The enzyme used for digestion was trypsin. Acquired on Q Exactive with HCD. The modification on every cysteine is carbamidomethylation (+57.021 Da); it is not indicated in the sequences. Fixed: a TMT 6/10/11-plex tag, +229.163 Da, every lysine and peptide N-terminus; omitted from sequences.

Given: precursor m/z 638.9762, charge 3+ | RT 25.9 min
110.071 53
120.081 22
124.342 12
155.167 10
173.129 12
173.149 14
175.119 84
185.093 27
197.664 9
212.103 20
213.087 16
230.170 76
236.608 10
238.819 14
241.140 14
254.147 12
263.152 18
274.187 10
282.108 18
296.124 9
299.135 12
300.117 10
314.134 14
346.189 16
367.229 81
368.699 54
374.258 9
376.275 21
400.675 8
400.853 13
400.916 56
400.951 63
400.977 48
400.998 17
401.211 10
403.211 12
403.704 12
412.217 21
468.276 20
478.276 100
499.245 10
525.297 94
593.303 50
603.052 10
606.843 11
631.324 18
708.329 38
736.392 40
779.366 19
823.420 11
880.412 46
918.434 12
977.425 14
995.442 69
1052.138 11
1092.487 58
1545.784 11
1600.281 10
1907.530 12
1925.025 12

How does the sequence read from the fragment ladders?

Precursor at m/z 638.9762 and 3+, hence neutral mass 1913.907 Da.

y ions in order from the C-terminus, measured from water plus a proton (19.018):
y1 175.119: +156.101 = R
y2 274.187: +99.068 = V
y4 478.276: +204.089 = a gap that fits F + G (order open)
y5 593.303: +115.027 = D
y6 708.329: +115.026 = perhaps D
y7 779.366: +71.037 = A
y8 880.412: +101.046 = T
y9 995.442: +115.030 = D
y10 1092.487: +97.045 = P
Mass difference, last y ion to MH+: 822.43 = a gap, left open

b fragments, read from the N-terminus, starting with one proton (1.007):
b1 367.229: +366.222 = H with the terminal +229.16
b2 468.276: +101.047 = T
b3 525.297: +57.021 = G
b5 736.392: +211.095 = a gap that fits N + P (order open)
b6 823.420: +87.028 = S

These steps get as far as HTG[211.095]SPDTA[115.026]D[204.089]VR, leaving the gaps open.

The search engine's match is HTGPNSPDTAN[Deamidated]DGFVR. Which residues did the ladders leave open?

PN weighs 211.096, for the gap of 211.095.
N[Deamidated] weighs 115.027, for the gap of 115.026.
GF weighs 204.090, for the gap of 204.089.
Calculated mass 1913.907 Da; observed 1913.907 Da.

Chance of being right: 99%
Fragment ions: y(1) (175.119); y(2) (274.187); y(4) (478.276); y(5) (593.303); y(6) (708.329); y(7) (779.366); y(8) (880.412); y(9) (995.442); y(10) (1092.487); b(1) (367.229); b(2) (468.276); b(3) (525.297); b(3)(2+) (263.152); b(5) (736.392); b(5)(2+) (368.699); b(6) (823.420); b(6)(2+) (412.217); y(9)-H2O (977.425); b(3)-H2O(2+) (254.147); b(6)-H2O(2+) (403.211); b(6)-NH3(2+) (403.704); int(SP) (185.093); int(PN) (212.103); int(PD) (213.087); int(SPD-H2O) (282.108); int(PDT-H2O) (296.124); int(PNS) (299.135); int(SPD) (300.117); int(PDT) (314.134); immonium H (110.071); immonium F (120.081); intact tag (230.170)